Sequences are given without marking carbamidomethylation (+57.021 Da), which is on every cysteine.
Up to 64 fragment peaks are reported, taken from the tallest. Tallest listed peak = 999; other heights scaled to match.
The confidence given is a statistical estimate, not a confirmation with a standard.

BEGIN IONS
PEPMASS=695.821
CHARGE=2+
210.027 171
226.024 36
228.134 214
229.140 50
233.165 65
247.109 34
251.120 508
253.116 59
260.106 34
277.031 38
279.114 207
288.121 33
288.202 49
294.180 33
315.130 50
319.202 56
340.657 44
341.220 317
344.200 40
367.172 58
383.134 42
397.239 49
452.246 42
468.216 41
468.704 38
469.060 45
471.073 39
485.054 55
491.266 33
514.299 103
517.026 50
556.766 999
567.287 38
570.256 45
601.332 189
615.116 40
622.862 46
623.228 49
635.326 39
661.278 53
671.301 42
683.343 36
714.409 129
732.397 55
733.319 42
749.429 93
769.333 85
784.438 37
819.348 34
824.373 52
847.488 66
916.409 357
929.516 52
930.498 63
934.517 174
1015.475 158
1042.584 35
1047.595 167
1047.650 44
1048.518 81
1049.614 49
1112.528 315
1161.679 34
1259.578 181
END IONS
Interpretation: MFPVFDSDASFK
Posterior probability: 99%
Next best: n/a
Mods: none
Elemental formula: C65H91N13O19S
Monoisotopic mass: 1389.6275 Da
Cleavages seen: 8 of 11
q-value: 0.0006
Protein match: Small ribosomal subunit protein mS45 (MRPS35, P53292)
Position in protein: 215-226
Observed mass: 1389.627 Da
Stretches of unproven order: D6-S7, A9-S10, F11-K12
Matched peaks:
  556.766 y10++
  251.120 a2
  916.409 y8
  1112.528 y10
  279.114 b2
  1259.578 y11
  1015.475 y9
  769.333 y7
  661.278 internal PVFDSD
  824.373 b7
  452.246 y4
  567.287 y5
  294.180 y2
  491.266 internal FPVF

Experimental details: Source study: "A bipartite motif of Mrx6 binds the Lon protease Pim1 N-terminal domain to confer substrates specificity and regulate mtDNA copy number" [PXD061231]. Species: Saccharomyces cerevisiae. Sample details: material: mitochondria. Protease used: trypsin. The data come from impact II. Fragment peaks have been charge-reduced to 1+ wherever their charge could be determined.